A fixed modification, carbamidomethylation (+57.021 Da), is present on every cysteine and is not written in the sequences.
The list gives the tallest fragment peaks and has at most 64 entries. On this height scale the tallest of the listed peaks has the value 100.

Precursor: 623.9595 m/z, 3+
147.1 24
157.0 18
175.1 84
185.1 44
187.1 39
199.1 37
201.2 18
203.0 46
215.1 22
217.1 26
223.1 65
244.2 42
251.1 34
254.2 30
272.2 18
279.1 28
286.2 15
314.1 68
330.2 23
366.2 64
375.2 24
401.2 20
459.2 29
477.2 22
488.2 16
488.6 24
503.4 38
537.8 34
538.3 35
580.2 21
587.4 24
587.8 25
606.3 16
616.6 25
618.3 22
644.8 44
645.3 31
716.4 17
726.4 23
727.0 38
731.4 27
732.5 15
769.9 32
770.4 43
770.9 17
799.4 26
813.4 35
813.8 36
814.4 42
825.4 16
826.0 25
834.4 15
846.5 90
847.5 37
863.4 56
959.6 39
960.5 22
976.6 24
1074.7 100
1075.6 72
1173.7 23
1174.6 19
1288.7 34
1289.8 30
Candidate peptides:
1. DSESYDVDIDDIKVEK	99%
Chemical formula: C79H124N18O34
Monoisotopic mass: 1868.8527 Da
Intensity explained: 48%
Bond coverage: 13 of 15
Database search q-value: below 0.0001
Order not fixed by the main ion series: D1-S2, V14-E15
Fragment ions:
  1074.7 y_9
  846.5 y_7
  175.1 a_2
  1075.6 y_9 M+1
  203.0 b_2
  185.1 b_2-H2O
  644.8 y_11(2+)
  959.6 y_8
  503.4 y_4
  847.5 y_7 M+1
  537.8 y_9(2+)
  1288.7 y_11
  769.9 y_13(2+)
  1289.8 y_11 M+1
  731.4 y_6
  587.8 y_10(2+)
  616.6 y_5
  147.1 y_1
  375.2 y_3
  726.4 y_12(2+)
  1173.7 y_10
  960.5 y_8 M+1
  618.3 parent-H2O(3+)
  401.2 b_4-H2O
  1174.6 y_10 M+1
  825.4 y_14-H2O(2+)
  732.5 y_6 M+1
  834.4 y_14(2+)

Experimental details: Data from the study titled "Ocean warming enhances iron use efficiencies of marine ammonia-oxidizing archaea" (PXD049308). Taxon: Nitrosopumilus maritimus SCM1. Sample details: strain: SCM1; material: whole cells; medium: trace metal clean medium with 1 mM ammonia. For digestion, trypsin was used. Which instrument? Orbitrap Fusion. Fragment m/z values are accurate only to about 0.5.